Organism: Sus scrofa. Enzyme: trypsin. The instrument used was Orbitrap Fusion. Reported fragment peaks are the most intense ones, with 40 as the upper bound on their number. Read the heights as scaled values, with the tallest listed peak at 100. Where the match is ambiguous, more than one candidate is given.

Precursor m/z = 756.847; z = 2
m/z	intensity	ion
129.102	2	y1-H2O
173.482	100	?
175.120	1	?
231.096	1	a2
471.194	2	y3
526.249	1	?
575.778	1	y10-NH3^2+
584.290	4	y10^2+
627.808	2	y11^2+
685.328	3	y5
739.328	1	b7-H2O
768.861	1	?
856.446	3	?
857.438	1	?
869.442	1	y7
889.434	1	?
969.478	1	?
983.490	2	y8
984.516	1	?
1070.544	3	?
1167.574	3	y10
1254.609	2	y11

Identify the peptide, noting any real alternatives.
{"EESPSNLATLC(cm)YK": 0.99}